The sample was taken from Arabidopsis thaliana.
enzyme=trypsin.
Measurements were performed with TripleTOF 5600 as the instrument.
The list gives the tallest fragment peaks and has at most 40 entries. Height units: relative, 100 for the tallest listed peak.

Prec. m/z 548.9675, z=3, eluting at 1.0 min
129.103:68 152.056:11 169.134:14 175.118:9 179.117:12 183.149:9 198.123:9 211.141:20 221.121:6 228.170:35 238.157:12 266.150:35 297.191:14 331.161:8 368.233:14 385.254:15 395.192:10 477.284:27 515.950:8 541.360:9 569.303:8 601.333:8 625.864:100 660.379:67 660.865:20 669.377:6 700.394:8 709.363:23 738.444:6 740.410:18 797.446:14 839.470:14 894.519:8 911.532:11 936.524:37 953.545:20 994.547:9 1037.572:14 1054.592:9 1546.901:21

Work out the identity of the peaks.
y1 = 175.12 | y3 = 385.25 | y4 = 541.36 | y8 = 953.55 | y8^2 = 477.28 | y9 = 1054.59 | y11^2 = 625.86 | y12^2 = 709.36 | b2 = 228.17 | b7^2 = 395.19 | y3-NH3 = 368.23 | y6-NH3 = 740.41 | y7-NH3 = 839.47 | y8-NH3 = 936.52 | y9-NH3 = 1037.57 | y12-H3PO4^2 = 660.38 | b2-NH3 = 211.14 | b3-H3PO4 = 297.19 | internal-PVSER = 569.30

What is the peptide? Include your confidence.
VKS[Phospho]PVTPVSERPIR [99%]

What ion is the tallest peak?
The signal at m/z 625.864 corresponds to y11^2, namely the last 11 residues (PVTPVSERPIR), charge 2+.

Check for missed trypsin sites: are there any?
After K2; 1 in total.